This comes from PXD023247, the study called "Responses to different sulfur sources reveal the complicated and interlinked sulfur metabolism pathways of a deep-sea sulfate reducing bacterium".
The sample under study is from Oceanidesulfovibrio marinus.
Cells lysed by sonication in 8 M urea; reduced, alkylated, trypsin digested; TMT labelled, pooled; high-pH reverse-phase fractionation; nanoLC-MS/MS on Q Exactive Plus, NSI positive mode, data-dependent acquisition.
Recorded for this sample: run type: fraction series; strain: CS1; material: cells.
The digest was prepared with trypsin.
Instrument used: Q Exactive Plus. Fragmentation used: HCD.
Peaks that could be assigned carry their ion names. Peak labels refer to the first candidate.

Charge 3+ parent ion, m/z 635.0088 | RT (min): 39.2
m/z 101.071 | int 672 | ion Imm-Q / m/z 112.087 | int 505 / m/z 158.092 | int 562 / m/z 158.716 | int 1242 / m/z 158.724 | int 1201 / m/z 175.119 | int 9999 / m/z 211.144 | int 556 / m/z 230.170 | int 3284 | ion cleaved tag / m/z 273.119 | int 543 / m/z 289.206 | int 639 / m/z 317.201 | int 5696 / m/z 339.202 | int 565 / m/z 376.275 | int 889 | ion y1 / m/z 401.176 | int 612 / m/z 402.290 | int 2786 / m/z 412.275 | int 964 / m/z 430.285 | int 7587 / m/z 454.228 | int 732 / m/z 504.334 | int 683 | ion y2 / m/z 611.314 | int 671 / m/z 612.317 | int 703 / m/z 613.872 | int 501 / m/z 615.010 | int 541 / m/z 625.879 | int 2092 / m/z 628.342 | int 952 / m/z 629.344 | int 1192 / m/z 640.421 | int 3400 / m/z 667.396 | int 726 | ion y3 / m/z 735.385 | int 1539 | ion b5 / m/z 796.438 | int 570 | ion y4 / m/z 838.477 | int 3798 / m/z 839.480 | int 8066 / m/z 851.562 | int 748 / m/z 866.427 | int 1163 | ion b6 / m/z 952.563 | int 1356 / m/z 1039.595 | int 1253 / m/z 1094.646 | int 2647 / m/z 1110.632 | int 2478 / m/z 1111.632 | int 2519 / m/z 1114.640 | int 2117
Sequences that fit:
1. (tmt)-AAAYEMIQEYQK(tmt) [0.90]
Molecular formula: C80[13C]8H137N17[15N]2O25S; Calculated monoisotopic mass: 1901.9963 Da; Mass error: +4.4 ppm; Species: Oceanidesulfovibrio marinus